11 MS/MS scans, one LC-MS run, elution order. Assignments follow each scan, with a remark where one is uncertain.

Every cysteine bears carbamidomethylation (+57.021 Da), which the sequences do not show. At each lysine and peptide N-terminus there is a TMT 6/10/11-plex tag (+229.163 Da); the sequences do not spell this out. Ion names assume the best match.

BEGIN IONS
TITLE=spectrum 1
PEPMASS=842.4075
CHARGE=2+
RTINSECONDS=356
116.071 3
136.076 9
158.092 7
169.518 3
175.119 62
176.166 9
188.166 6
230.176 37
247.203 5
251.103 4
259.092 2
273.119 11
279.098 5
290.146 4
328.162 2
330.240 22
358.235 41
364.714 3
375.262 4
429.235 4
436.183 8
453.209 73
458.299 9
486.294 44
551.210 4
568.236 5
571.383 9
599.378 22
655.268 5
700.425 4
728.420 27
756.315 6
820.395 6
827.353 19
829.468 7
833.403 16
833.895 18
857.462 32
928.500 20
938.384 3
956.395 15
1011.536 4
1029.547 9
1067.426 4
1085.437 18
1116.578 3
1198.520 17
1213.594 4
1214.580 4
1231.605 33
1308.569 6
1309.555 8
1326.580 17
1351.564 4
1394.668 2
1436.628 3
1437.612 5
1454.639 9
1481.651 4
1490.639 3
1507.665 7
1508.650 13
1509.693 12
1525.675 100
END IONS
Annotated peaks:
175.119 → y1
290.146 → y2
453.209 → y3
568.236 → y4
655.268 → y5
756.315 → y6
827.353 → y7
956.395 → y8
1085.437 → y9
1198.520 → y10
1326.580 → y11
486.294 → b2
599.378 → b3
728.420 → b4
857.462 → b5
928.500 → b6
1029.547 → b7
1116.578 → b8
1231.605 → b9
1394.668 → b10
1509.693 → b11
158.092 → y1-NH3
273.119 → y2-NH3
436.183 → y3-NH3
551.210 → y4-NH3
938.384 → y8-H2O
1067.426 → y9-H2O
1308.569 → y11-H2O
1309.555 → y11-NH3
1011.536 → b7-H2O
1213.594 → b9-H2O
1214.580 → b9-NH3
458.299 → a2
571.383 → a3
829.468 → a5
833.403 → p-H2O++
833.895 → p-NH3++
251.103 → int(DY-CO)
259.092 → int(EE)
279.098 → int(DY)
136.076 → immonium Y
Assignment: QQIEEATSDYDR, probability 99%
Formula: C67[13C]4H111N18[15N]O28; Precursor error: +3.2 ppm; Intensity explained: 66%; Cleavages seen: 11 of 11; Stretches of unproven order: none

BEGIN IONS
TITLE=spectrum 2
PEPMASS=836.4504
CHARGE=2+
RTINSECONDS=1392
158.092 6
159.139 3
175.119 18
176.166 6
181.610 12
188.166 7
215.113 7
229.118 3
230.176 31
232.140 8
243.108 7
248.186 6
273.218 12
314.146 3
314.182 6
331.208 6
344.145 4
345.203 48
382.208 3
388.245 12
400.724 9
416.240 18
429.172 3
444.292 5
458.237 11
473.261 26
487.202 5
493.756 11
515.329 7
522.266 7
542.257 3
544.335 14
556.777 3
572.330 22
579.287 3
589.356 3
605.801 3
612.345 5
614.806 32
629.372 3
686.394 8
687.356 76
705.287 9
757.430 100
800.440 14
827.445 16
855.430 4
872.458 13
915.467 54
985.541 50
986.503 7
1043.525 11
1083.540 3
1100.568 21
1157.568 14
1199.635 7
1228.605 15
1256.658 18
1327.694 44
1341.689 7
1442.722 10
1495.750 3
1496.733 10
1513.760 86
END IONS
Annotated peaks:
175.119 → y1
232.140 → y2
331.208 → y3
444.292 → y4
515.329 → y5
629.372 → y6
686.394 → y7
757.430 → y8
872.458 → y9
985.541 → y10
1100.568 → y11
1199.635 → y12
1256.658 → y13
1327.694 → y14
572.330 → b4
687.356 → b5
800.440 → b6
915.467 → b7
986.503 → b8
1043.525 → b9
1157.568 → b10
1228.605 → b11
1341.689 → b12
158.092 → y1-NH3
215.113 → y2-NH3
314.182 → y3-NH3
612.345 → y6-NH3
855.430 → y9-NH3
1083.540 → y11-NH3
827.445 → p-H2O++
229.118 → int(DI)
243.108 → int(AGN)
314.146 → int(AGNA)
344.145 → int(DID)
Assignment: DAGVDIDAGNALVGR, probability 99%
Formula: C67[13C]4H119N20[15N]O25; Precursor error: +4.3 ppm; Intensity explained: 59%; Cleavages seen: 14 of 14; Stretches of unproven order: none

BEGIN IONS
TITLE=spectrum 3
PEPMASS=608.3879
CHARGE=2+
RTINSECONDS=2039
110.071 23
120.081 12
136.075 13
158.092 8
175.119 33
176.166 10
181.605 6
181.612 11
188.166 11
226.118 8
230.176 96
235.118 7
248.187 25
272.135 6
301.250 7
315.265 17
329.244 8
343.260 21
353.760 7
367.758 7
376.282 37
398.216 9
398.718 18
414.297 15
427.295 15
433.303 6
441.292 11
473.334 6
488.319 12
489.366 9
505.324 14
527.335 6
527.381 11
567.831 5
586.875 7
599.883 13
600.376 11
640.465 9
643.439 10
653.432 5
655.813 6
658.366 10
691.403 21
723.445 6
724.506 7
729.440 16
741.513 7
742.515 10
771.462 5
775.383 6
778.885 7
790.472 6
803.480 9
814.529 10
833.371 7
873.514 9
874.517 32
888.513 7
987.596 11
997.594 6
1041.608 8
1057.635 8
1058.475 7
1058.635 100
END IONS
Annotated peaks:
175.119 → y1
873.514 → y8
343.260 → b1
414.297 → b2
527.381 → b3
640.465 → b4
741.513 → b5
158.092 → y1-NH3
272.135 → y2-NH3
315.265 → a1
599.883 → p-NH3++
Assignment: IAILTVSNR, probability 98%
Formula: C51[13C]4H99N14[15N]O15; Precursor error: +5.2 ppm; Intensity explained: 17%; Cleavages seen: 6 of 8; Stretches of unproven order: V6-N8

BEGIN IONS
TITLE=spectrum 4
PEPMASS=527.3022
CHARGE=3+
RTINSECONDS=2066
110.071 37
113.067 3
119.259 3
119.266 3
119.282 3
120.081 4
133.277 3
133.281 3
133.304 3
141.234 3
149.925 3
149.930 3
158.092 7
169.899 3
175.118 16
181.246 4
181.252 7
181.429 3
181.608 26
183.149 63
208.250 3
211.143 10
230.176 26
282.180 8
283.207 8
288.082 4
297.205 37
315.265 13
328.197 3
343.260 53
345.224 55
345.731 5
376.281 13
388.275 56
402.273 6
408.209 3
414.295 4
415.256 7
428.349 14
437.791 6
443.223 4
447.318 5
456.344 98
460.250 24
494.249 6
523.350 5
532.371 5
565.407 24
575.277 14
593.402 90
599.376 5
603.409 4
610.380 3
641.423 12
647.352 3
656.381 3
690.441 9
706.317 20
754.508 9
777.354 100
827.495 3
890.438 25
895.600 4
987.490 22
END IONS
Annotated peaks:
175.118 → y1
494.249 → y9++
343.260 → b1
456.344 → b2
593.402 → b3
297.205 → b3++
690.441 → b4
345.731 → b4++
158.092 → y1-NH3
315.265 → a1
428.349 → a2
565.407 → a3
110.071 → immonium H
Assignment: LLHPETEAALTR, probability 45%

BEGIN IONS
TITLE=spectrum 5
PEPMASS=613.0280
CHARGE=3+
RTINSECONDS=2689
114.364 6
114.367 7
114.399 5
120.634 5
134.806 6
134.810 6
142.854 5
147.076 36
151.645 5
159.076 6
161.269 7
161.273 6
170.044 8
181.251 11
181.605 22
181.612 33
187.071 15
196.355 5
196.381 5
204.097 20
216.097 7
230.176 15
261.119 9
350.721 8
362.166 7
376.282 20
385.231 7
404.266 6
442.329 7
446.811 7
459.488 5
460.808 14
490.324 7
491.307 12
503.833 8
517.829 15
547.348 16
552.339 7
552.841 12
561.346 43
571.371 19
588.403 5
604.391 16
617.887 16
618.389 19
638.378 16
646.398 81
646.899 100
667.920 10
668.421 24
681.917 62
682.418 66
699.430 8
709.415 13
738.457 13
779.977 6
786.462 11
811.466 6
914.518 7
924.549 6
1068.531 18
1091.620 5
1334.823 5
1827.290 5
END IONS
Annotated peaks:
376.282 → y1
491.307 → y2
638.378 → y3
709.415 → y4
442.329 → b2
571.371 → b3
699.430 → b4
786.462 → b5
914.518 → b6
Assignment: IVEQSQITAFDK, probability 90%
Formula: C77[13C]8H139N17[15N]2O25; Precursor error: +12.1 ppm; Intensity explained: 11%; Cleavages seen: 9 of 11; Stretches of unproven order: I1-V2, I7-T8

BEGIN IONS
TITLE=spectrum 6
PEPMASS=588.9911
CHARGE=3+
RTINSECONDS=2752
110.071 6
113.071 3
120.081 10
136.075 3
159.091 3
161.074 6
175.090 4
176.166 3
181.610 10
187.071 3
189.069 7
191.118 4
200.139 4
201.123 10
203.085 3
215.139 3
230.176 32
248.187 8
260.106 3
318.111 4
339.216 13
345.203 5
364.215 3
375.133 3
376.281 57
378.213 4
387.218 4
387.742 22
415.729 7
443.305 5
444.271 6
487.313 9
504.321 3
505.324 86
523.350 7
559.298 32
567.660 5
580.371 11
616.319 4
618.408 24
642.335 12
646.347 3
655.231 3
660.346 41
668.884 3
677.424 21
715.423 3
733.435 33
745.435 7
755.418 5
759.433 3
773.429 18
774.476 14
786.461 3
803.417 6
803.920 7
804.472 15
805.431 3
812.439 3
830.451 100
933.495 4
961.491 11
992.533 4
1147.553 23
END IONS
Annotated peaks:
376.281 → y1
505.324 → y2
618.408 → y3
733.435 → y4
804.472 → y5
992.533 → y7
345.203 → b1
444.271 → b2
559.298 → b3
660.346 → b4
773.429 → b5
830.451 → b6
961.491 → b7
1147.553 → b9
487.313 → y2-H2O
715.423 → y4-H2O
786.461 → y5-H2O
642.335 → b4-H2O
755.418 → b5-H2O
812.439 → b6-H2O
745.435 → a5
933.495 → a7
161.074 → int(GM-CO)
175.090 → int(MA-CO)
187.071 → int(AD)
189.069 → int(GM)
203.085 → int(MA)
215.139 → int(TL)
260.106 → int(GMA)
Assignment: DVDTLGMADIEK, probability 99%
Formula: C70[13C]8H131N15[15N]2O26S; Precursor error: +7.6 ppm; Intensity explained: 68%; Cleavages seen: 11 of 11; Stretches of unproven order: none

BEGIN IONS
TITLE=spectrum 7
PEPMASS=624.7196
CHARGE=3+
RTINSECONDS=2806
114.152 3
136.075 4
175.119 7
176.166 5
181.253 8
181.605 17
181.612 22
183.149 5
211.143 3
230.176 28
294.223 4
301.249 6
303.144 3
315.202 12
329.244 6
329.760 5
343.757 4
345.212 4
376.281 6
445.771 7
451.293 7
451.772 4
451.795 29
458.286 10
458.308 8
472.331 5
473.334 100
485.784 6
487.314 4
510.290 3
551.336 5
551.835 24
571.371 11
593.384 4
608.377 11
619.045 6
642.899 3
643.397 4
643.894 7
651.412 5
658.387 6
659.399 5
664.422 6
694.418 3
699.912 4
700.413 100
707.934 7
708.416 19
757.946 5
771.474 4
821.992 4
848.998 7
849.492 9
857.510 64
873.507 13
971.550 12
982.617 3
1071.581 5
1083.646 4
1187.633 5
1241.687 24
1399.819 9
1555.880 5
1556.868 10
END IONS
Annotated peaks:
376.281 → y1
473.334 → y2
659.399 → y4
982.617 → y7
707.934 → y10++
329.244 → b1
458.286 → b2
571.371 → b3
445.771 → b5++
642.899 → b9++
1399.819 → b10
700.413 → b10++
873.507 → b5-NH3
485.784 → b6-NH3++
1083.646 → b7-NH3
301.249 → a1
619.045 → p-NH3+++
136.075 → immonium Y
643.397 → b9++ iso1
Assignment: VEIYRPLIADPK, probability 99%
Formula: C82[13C]8H148N18[15N]2O22; Precursor error: +4.5 ppm; Intensity explained: 41%; Cleavages seen: 8 of 11; Stretches of unproven order: Y4-R5, P6-I8

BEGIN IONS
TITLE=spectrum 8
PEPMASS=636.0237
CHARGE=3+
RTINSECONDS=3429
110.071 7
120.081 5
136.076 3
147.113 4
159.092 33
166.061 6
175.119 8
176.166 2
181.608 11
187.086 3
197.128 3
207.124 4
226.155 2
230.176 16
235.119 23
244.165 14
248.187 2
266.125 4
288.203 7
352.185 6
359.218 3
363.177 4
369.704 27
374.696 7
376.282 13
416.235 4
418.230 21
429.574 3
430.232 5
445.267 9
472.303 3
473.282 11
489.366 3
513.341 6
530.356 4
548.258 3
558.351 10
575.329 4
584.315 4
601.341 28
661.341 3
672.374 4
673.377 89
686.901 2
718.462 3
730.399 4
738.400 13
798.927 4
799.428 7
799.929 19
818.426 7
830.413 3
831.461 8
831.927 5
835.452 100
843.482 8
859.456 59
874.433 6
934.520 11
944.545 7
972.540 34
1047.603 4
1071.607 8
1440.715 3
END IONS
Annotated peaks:
175.119 → y1
288.203 → y2
473.282 → y4
601.341 → y5
738.400 → y6
369.704 → y6++
835.452 → y7
418.230 → y7++
934.520 → y8
1047.603 → y9
673.377 → b4
859.456 → b5
972.540 → b6
1071.607 → b7
584.315 → y5-NH3
818.426 → y7-NH3
831.461 → a5
944.545 → a6
197.128 → int(VP)
207.124 → int(PH-CO)
235.119 → int(PH)
266.125 → int(HQ)
363.177 → int(PHQ)
548.258 → int(PHQAN)
661.341 → int(PHQANL)
110.071 → immonium H
159.092 → immonium W
Assignment: SQLDWLVPHQANLR, probability 99%
Formula: C83[13C]4H137N24[15N]O23; Precursor error: +3.6 ppm; Intensity explained: 71%; Cleavages seen: 9 of 13; Stretches of unproven order: S1-D4, A11-N12

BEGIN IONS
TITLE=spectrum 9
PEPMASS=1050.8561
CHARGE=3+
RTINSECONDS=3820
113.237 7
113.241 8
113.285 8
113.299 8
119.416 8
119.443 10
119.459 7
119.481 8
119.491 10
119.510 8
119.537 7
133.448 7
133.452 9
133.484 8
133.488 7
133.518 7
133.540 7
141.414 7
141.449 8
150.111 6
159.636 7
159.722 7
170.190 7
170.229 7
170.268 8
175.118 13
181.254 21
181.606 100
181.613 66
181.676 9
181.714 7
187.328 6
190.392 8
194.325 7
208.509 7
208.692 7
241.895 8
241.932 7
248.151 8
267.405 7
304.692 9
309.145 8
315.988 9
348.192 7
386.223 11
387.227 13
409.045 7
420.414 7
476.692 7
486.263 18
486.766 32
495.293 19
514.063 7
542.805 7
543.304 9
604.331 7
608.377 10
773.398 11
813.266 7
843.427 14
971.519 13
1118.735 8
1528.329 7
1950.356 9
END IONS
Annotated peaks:
175.118 → y1
843.427 → y9
495.293 → b3
248.151 → b3++
608.377 → b4
304.692 → b4++
386.223 → b5++
971.519 → b7
486.263 → b7++
542.805 → b8++
543.304 → b8++ iso1
Assignment: GAHIYAEIVGYGATSDGADMVAPSGEGAVR, probability 60%

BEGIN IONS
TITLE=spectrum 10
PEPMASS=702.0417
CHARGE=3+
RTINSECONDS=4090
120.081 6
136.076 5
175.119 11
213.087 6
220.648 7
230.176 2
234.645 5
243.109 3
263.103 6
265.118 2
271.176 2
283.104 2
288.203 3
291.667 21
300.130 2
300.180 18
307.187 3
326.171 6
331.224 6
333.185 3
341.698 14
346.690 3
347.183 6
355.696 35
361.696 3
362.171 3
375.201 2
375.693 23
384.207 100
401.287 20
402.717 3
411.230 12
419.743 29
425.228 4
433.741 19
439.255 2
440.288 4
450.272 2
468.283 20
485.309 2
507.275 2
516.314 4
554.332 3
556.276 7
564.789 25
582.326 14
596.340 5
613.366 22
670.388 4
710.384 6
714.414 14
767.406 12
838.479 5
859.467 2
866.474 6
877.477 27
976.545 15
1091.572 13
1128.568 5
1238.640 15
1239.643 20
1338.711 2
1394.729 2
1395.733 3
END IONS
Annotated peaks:
175.119 → y1
288.203 → y2
401.287 → y3
516.314 → y4
613.366 → y5
307.187 → y5++
714.414 → y6
877.477 → y7
976.545 → y8
1091.572 → y9
1238.640 → y10
1394.729 → y12
331.224 → b1
468.283 → b2
234.645 → b2++
582.326 → b3
291.667 → b3++
710.384 → b4
355.696 → b4++
767.406 → b5
384.207 → b5++
866.474 → b6
433.741 → b6++
507.275 → b7++
1128.568 → b8
564.789 → b8++
271.176 → y2-NH3
596.340 → y5-NH3
859.467 → y7-H2O
450.272 → b2-H2O
346.690 → b4-H2O++
347.183 → b4-NH3++
375.201 → b5-H2O++
375.693 → b5-NH3++
425.228 → b6-NH3++
556.276 → b8-NH3++
440.288 → a2
554.332 → a3
838.479 → a6
213.087 → int(PD)
243.109 → int(NQ)
263.103 → int(FD)
265.118 → int(YT)
300.130 → int(NQG)
326.171 → int(PDI)
362.171 → int(VFD)
439.255 → int(PDIL)
120.081 → immonium F
136.076 → immonium Y
1239.643 → y10 iso1
1395.733 → y12 iso1
Assignment: THNQGVFDVYTPDILR, probability 99%
Formula: C92[13C]4H147N24[15N]O28; Precursor error: +3.8 ppm; Intensity explained: 85%; Cleavages seen: 15 of 15; Stretches of unproven order: none

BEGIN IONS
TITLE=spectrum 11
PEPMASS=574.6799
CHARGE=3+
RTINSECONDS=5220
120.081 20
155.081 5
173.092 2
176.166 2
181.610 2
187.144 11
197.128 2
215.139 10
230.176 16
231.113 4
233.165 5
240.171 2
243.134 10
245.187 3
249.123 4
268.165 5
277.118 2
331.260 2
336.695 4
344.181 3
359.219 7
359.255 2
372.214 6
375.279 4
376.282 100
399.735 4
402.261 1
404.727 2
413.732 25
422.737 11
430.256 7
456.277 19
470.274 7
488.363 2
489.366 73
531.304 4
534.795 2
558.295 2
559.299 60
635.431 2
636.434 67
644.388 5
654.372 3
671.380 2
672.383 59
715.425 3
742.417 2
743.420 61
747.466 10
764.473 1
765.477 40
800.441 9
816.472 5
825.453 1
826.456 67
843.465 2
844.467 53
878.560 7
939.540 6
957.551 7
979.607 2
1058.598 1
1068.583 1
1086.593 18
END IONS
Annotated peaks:
376.282 → y1
489.366 → y2
245.187 → y2++
636.434 → y3
765.477 → y4
878.560 → y5
979.607 → y6
359.219 → b1
430.256 → b2
559.299 → b3
672.383 → b4
743.420 → b5
844.467 → b6
957.551 → b7
1086.593 → b8
359.255 → y1-NH3
747.466 → y4-H2O
654.372 → b4-H2O
826.456 → b6-H2O
939.540 → b7-H2O
1068.583 → b8-H2O
402.261 → a2
531.304 → a3
644.388 → a4
715.425 → a5
816.472 → a6
1058.598 → a8
155.081 → int(AT-H2O)
173.092 → int(AT)
187.144 → int(TL-CO)
197.128 → int(TL-H2O)
215.139 → int(TL)
243.134 → int(EL)
249.123 → int(EF-CO)
277.118 → int(EF)
120.081 → immonium F
Assignment: EAELATLEFLK, probability 99%
Formula: C74[13C]8H134N14[15N]2O23; Precursor error: +9.4 ppm; Intensity explained: 83%; Cleavages seen: 10 of 10; Stretches of unproven order: none

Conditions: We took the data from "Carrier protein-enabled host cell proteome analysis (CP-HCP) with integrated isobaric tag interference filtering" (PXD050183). Species of origin: Escherichia coli. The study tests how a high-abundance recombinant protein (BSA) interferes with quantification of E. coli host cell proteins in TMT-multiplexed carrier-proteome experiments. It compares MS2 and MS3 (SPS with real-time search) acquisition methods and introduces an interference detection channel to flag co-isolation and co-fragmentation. Recorded for this sample: strain: DH5-alpha; material: cell lysate digest; medium: LB broth. The digest was prepared with trypsin. Instrument: Orbitrap Fusion, HCD.